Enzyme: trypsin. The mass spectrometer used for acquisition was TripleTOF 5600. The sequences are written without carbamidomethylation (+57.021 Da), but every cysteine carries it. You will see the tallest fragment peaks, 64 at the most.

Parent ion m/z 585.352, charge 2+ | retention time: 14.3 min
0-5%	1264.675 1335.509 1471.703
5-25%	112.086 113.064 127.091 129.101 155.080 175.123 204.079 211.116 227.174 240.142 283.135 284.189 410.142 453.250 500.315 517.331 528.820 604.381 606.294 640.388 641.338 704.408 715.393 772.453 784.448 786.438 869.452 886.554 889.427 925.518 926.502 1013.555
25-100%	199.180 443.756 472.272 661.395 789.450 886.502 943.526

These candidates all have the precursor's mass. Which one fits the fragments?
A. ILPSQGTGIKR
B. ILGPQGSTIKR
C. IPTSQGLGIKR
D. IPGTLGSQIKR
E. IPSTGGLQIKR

Option B: ILGPQGSTIKR. Matching b and y ions: 4 for A, 9 for B, 1 for C, 1 for D and 1 for E.

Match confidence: confident
Peak annotations:
112.09  imm R-NH3
155.08  internal GP
199.18  a2
227.17  b2
443.76  y8(2+)
472.27  y9(2+)
500.32  y4-NH3
528.82  y10(2+)
604.38  y5
661.40  y6
789.45  y7
886.50  y8
925.52  y9-H2O
926.50  y9-NH3
943.53  y9